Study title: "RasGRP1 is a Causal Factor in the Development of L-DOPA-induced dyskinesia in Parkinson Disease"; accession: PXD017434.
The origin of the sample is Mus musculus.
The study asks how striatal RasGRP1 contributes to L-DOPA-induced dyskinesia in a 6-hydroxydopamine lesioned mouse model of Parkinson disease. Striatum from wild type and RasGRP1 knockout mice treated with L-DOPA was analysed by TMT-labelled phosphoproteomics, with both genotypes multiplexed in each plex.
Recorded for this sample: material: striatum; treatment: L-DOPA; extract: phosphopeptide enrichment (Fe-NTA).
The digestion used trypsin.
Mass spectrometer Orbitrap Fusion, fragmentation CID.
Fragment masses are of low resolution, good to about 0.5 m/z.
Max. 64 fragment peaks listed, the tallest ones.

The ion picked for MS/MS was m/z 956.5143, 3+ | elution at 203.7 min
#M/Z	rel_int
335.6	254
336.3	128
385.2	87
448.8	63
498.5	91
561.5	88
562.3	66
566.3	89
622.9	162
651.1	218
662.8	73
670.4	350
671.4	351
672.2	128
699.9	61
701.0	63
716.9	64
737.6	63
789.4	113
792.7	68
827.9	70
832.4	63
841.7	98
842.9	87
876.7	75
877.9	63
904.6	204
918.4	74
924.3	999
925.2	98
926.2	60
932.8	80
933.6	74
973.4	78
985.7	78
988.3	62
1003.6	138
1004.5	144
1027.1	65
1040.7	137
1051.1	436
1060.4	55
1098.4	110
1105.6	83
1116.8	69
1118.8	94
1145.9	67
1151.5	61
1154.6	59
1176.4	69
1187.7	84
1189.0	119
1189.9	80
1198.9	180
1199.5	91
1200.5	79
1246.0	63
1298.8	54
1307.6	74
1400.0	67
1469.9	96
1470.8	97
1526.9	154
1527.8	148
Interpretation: (tmt)-K(tmt)T(ph)PESFLGPNAALVDLDSLVSR
Estimated confidence: high, 98%
Calculated mass: 2866.5247 Da | Cleavages seen: 9 of 21 | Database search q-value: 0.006 | Source protein: Epsin-1 (Epn1, Q80VP1) | Location: 468-489 | Taxon: Mus musculus | Observed mass: 2866.521 Da
Ions assigned: b2 2+ (385.2), b4-H3PO4 2+ (448.8), y5 (561.5), b6-H3PO4 2+ (566.3), b8-H3PO4 2+ (651.1), b2-H3PO4 (670.4), b7 2+ (671.4), y7 (789.4), b12 2+ (876.7), y8 (904.6), p-H3PO4 3+ (924.3), y9-H2O (985.7), y9 (1003.6), y10 (1116.8), y11 (1187.7), b18-H2O 2+ (1189.0), y14 (1469.9), y14 13C (1470.8), y15 (1526.9), y15 13C (1527.8)